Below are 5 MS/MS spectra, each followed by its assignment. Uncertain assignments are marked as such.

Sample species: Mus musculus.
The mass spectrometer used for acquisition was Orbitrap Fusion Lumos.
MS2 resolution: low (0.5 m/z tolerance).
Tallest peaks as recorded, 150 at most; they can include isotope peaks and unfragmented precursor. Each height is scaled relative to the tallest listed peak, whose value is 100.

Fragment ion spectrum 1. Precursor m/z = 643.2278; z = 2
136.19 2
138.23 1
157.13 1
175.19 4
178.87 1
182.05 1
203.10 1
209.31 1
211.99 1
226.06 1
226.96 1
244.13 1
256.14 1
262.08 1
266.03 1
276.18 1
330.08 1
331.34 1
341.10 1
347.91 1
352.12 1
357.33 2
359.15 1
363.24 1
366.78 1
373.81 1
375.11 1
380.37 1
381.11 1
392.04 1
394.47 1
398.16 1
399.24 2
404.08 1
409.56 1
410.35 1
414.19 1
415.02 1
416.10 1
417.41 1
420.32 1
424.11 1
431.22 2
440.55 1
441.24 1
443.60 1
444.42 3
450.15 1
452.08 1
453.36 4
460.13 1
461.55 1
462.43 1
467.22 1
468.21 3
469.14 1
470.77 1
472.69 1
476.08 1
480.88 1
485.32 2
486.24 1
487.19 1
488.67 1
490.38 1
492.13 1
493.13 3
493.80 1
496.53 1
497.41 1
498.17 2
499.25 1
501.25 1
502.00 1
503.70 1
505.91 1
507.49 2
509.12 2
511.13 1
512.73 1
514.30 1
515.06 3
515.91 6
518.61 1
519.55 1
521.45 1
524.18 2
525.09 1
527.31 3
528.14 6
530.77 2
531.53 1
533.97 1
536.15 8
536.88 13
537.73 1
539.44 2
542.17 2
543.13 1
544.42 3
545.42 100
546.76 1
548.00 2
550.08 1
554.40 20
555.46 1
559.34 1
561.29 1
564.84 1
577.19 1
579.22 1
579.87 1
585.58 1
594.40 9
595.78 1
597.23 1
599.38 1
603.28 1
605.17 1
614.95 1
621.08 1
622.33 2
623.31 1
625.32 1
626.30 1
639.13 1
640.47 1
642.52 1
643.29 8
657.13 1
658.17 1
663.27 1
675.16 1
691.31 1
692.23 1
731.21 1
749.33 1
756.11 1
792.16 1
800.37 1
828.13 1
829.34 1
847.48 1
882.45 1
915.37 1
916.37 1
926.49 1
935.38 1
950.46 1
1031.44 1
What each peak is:
mz,ion
468.21,y4-H3PO4
485.32,b5-H3PO4
493.13,y8-H3PO4 2+
594.40,p-H3PO4 2+
Rank 1: SDRGS(+79.97)HS(+79.97)HSR
Probability correct: 45%
Close rivals: S(+79.97)DRGS(+79.97)HSHSR, probability 20%; S(+79.97)DRGSHS(+79.97)HSR, probability 20%
The peaks do not settle the modification site.
Protein: Serine/arginine-rich splicing factor 6 (Srsf6, Q3TWW8)

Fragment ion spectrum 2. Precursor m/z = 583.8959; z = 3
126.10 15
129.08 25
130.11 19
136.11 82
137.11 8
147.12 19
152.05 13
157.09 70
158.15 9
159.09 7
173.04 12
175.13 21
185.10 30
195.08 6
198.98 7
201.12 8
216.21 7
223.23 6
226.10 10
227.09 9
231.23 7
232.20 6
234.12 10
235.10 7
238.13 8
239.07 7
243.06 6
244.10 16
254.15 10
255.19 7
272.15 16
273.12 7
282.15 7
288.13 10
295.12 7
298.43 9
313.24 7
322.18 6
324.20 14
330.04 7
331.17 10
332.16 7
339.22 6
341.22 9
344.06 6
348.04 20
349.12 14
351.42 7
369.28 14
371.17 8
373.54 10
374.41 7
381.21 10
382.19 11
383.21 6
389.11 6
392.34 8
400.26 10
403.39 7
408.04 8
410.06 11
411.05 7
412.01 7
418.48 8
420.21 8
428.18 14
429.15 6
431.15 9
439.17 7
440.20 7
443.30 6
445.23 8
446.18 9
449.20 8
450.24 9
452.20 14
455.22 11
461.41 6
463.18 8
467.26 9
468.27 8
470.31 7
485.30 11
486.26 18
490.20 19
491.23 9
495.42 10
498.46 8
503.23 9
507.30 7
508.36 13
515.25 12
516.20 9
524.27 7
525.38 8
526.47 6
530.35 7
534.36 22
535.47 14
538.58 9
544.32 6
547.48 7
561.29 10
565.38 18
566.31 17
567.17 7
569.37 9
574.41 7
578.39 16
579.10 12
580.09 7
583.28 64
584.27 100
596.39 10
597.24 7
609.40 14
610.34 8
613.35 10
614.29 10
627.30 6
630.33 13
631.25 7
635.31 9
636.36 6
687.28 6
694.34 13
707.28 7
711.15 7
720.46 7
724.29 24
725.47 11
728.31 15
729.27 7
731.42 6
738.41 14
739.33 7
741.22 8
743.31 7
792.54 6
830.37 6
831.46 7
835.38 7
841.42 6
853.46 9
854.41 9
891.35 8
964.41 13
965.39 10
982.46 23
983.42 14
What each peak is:
mz,ion
129.08,a1 or y1-H2O
147.12,y1
226.10,b2-H3PO4
234.12,y2
324.20,b2
331.17,y3
400.26,y4-H3PO4
455.22,b8 2+
515.25,y5-H3PO4
569.37,b10 2+
579.10,b5
694.34,b6
728.31,y6
729.27,y6 isotope
830.37,y8-H3PO4
841.42,y7
Rank 1: RS(+79.97)PSADQSLDDS(+79.97)PSK
Probability correct: 55%
Close rivals: RSPS(+79.97)ADQSLDDS(+79.97)PSK, probability 20%; RSPSADQS(+79.97)LDDS(+79.97)PSK, probability 20%
The peaks do not settle the modification site.
Protein: Potassium voltage-gated channel subfamily KQT member 2 (Kcnq2, Q9Z351)

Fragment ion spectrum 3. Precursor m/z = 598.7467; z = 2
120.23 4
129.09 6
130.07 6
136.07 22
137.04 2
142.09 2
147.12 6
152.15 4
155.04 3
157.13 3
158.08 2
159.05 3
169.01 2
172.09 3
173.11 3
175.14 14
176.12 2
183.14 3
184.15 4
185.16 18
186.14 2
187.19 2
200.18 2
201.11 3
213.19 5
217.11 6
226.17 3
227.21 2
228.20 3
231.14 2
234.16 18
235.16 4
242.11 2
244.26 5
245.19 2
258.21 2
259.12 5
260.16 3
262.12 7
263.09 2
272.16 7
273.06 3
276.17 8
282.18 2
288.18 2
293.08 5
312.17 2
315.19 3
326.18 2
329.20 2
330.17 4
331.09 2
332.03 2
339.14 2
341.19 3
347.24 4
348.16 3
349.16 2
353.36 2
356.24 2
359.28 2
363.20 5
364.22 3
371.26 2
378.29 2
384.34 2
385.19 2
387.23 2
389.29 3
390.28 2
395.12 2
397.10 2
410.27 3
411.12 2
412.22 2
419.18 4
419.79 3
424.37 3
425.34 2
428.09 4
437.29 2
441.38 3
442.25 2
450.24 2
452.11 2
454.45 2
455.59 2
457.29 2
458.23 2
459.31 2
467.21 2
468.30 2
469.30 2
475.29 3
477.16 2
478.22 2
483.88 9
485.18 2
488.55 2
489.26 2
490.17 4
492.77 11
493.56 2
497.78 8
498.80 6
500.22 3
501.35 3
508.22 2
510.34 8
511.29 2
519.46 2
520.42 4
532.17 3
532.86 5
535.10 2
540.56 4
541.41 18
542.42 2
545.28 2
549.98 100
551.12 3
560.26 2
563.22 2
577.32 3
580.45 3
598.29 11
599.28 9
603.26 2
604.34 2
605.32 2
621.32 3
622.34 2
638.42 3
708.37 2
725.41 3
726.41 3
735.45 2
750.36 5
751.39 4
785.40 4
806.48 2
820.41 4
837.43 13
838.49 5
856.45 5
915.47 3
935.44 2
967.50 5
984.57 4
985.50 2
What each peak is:
mz,ion
175.14,y1
234.16,a2
262.12,b2
477.16,b5
492.77,y10-H3PO4 2+
549.98,p-H3PO4 2+
750.36,y8-H3PO4
837.43,y9-H3PO4 or b9-H2O
Rank 1: NFSGAPGSHS(+79.97)R
Probability correct: 65%
Close rivals: NFS(+79.97)GAPGSHSR, probability 10%; NFSGAPGS(+79.97)HSR, probability 10%
The peaks do not settle the modification site.

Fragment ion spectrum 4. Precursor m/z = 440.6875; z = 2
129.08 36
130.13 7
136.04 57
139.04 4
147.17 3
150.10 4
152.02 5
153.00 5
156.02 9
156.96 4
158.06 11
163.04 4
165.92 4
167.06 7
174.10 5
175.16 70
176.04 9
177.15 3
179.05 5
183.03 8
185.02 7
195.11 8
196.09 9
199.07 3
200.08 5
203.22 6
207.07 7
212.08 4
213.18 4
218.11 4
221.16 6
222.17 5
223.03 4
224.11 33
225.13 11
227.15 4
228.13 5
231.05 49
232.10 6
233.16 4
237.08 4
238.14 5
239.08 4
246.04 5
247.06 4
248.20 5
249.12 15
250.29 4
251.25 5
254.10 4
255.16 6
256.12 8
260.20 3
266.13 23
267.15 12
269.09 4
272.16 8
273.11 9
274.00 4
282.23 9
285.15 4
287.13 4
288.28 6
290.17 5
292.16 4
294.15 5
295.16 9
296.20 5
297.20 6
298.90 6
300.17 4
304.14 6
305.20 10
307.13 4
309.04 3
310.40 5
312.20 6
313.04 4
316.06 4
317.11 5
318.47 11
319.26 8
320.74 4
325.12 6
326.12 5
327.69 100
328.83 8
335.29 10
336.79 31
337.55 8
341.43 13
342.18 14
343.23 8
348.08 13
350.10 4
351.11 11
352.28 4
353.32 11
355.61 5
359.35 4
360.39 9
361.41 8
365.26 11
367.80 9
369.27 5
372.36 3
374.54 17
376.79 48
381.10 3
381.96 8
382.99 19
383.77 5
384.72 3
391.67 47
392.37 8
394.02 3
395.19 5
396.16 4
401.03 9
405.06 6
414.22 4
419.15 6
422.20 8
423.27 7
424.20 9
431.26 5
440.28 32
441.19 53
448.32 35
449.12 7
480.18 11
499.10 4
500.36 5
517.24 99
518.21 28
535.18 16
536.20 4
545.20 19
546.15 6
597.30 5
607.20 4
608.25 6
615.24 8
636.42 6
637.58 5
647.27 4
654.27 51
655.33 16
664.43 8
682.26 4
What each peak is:
mz,ion
175.16,y1
249.12,b2-NH3
266.13,b2
272.16,y2-H2O
290.17,y2
327.69,y6-H3PO4 2+
335.29,b3-H3PO4
376.79,y6 2+
391.67,p-H3PO4 2+
448.32,y4
449.12,y4 isotope
517.24,y5-H3PO4
518.21,y5-H3PO4 isotope
608.25,b6-H3PO4
654.27,y6-H3PO4
655.33,y6-H3PO4 isotope
Rank 1: KHS(+79.97)GTDR
Probability correct: 98%
Protein: Coiled-coil domain-containing protein 92 (Ccdc92, Q8VDN4); Order not fixed by the main ion series: G4-T5

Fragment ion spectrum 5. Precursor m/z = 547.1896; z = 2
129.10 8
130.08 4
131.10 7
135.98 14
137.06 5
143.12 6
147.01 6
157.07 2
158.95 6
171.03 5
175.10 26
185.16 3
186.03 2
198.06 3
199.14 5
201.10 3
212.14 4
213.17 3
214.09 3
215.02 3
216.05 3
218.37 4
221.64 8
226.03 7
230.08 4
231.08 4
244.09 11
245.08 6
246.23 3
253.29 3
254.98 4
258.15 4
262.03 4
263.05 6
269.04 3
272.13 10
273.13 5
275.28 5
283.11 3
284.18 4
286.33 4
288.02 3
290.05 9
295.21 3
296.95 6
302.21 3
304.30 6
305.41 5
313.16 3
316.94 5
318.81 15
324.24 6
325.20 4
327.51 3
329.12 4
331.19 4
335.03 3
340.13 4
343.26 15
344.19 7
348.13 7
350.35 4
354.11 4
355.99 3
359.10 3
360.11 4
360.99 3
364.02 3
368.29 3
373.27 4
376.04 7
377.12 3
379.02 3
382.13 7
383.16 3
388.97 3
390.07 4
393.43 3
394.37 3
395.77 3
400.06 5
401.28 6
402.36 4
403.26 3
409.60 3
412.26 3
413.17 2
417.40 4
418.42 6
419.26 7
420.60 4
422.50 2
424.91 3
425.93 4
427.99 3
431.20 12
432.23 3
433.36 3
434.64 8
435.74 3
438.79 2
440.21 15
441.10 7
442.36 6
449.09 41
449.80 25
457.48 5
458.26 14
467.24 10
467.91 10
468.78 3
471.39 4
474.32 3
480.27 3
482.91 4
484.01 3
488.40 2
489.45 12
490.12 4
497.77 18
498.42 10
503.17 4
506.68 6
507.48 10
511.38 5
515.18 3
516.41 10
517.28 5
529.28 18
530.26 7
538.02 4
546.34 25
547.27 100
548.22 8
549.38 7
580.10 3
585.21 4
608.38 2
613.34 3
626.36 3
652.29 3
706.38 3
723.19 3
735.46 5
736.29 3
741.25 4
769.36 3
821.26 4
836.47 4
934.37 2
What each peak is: none made
Rank 1: no confident match